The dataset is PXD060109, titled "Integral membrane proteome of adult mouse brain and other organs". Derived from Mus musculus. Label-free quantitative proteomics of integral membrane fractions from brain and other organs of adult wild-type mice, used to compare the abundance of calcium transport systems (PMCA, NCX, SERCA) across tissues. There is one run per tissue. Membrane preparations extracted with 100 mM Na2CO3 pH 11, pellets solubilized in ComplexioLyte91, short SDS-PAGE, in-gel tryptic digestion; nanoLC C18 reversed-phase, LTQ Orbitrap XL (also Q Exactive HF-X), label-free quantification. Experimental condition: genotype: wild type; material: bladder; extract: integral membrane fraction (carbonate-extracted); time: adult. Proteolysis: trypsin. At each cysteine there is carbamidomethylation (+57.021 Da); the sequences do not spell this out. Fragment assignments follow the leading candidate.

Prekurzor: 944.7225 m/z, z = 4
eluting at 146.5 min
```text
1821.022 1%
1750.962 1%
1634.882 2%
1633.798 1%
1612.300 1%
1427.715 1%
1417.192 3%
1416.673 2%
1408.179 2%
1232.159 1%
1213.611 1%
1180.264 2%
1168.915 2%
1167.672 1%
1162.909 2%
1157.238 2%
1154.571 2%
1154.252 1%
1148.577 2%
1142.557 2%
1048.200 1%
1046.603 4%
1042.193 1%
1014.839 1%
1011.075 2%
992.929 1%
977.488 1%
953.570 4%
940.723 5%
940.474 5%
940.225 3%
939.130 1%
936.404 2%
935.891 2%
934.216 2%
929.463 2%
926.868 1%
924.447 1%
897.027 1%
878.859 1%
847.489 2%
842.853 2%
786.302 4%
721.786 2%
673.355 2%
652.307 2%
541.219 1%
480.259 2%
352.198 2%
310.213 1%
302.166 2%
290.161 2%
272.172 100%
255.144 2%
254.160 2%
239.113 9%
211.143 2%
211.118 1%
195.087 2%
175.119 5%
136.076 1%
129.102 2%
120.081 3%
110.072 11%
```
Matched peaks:
175.119 y1
272.172 y2
847.489 y15(2+)
897.027 y16(2+)
953.570 y17(2+)
1011.075 y18(2+)
1046.603 y19(2+)
1167.672 y21(2+)
1042.193 y27(3+)
1213.611 y32(3+)
239.113 b2
352.198 b3
480.259 b4
652.307 b6
541.219 b9(2+)
721.786 b12(2+)
786.302 b13(2+)
842.853 b14(2+)
935.891 b16(2+)
1416.673 b25(2+)
1014.839 b27(3+)
1168.915 b31(3+)
254.160 y2-H2O
255.144 y2-NH3
926.868 b16-H2O(2+)
1408.179 b25-NH3(2+)
211.118 a2
940.225 precursor-H2O(4+)
940.474 precursor-NH3(4+)
211.143 int(LP)
310.213 int(PLV)
673.355 int(PLVFTD)
110.072 imm H
120.081 imm F
136.076 imm Y
940.723 precursor-NH3(4+) M+1
Sequences that fit:
- HTIQGDYIDTMEEIADLVGVRPNILPLVFTDPR plus a calcium ion in place of two protons (+37.947 Da), site not determined (90%)
Protein: Flavin-containing monooxygenase 5 (Fmo5, P97872); Residues: 426-458; Measured neutral mass: 3774.861 Da